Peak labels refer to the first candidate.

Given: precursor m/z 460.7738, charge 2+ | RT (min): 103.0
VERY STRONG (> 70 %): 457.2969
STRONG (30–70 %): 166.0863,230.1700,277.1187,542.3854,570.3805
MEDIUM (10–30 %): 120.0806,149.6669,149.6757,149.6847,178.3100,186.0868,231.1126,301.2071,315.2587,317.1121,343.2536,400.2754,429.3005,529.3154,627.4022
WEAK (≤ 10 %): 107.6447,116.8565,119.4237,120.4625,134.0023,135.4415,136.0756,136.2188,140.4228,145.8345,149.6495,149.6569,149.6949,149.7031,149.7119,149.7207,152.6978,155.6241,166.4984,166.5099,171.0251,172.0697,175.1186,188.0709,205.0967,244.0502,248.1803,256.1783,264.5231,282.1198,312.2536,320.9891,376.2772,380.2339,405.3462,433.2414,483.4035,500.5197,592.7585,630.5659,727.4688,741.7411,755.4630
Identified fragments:
y1: 166.09
b1: 343.25
b2: 400.28
b3: 457.30
b4: 570.38
b5: 627.40
b6: 755.46
y2-NH3: 277.12
a1: 315.26
a3: 429.30
a4: 542.39
a6: 727.47
internal-GQ: 186.09
imm. F: 120.08
cleaved tag: 230.17
Rank 1: (tmt)-LGGIGQF (prob. 98%)
Mods: a TMT 6/10/11-plex tag on the N-terminus
Chemical formula: C40[13C]4H70N9[15N]O11
Calculated monoisotopic mass: 919.5330 Da
Mass error: +0.0 ppm
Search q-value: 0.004
Taxon: Mus musculus
Residues whose order the peaks leave open: none

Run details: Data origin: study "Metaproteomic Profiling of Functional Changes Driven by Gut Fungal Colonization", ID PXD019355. Sample organism: Mus musculus. Recorded for this sample: material: jejunal tissue. The digesting enzyme was trypsin. Fragmentation by HCD; spectra measured on Orbitrap Fusion Lumos.